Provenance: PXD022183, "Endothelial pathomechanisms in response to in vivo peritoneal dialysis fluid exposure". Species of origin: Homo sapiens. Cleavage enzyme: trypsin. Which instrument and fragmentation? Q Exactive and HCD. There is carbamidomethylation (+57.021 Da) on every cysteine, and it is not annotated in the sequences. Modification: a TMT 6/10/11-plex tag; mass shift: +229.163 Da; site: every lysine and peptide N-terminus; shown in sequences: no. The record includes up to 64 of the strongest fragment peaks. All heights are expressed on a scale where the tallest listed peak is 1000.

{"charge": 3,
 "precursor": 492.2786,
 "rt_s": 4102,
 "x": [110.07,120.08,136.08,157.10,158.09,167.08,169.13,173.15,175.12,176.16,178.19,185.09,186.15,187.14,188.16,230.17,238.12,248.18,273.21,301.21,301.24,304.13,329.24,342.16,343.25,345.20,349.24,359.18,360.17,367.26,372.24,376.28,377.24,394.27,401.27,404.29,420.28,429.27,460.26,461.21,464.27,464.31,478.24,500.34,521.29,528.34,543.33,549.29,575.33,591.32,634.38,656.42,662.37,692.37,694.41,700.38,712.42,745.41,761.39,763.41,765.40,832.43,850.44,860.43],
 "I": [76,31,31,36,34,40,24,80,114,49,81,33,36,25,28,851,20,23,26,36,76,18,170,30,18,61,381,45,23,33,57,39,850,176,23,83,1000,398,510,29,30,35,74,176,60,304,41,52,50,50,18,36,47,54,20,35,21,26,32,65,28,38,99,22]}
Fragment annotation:
175.12 → y1
478.24 → y3
591.32 → y4
692.37 → y5
763.41 → y6
850.44 → y7
301.21 → b1
372.24 → b2
429.27 → b3
528.34 → b4
712.42 → b6
158.09 → y1-NH3
359.18 → y2-H2O
360.17 → y2-NH3
461.21 → y3-NH3
832.43 → y7-H2O
694.41 → b6-H2O
273.21 → a1
401.27 → a3
500.34 → a4
230.17 → intact tag
Ranking:
1) AAGVPSATITW[+15.9949]R 0.75
Precursor neutral mass: 1473.814 Da